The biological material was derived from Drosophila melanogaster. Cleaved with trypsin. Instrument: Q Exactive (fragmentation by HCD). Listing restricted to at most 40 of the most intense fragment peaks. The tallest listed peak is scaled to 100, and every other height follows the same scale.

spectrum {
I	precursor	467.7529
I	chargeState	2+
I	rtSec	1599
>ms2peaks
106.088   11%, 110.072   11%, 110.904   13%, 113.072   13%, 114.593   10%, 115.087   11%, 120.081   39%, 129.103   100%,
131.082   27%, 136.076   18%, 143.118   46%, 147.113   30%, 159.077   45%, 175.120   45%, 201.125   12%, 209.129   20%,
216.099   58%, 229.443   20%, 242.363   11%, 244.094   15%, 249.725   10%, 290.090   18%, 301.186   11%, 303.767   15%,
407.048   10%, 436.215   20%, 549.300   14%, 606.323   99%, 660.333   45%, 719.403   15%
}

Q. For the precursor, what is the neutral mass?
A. Using (m/z − 1.00728) × 2, the mass is 933.491 Da.

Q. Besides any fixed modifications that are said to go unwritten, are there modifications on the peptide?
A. None to report.

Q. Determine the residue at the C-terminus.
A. Arginine (R).

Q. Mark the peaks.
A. 131.082: a2+, 159.077: b2+, 175.120: y1+, 216.099: b3+, 436.215: y4+, 549.300: y5+, 606.323: y6+, 719.403: y7+

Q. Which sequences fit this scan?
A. TGGIGLSSSR (0.99)

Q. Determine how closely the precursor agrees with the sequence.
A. Referenced to the computed m/z of 467.7513, the error is +3.5 ppm.

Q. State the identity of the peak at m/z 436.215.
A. The peak at m/z 436.215 is y4+: the last 4 residues (SSSR), charge 1+.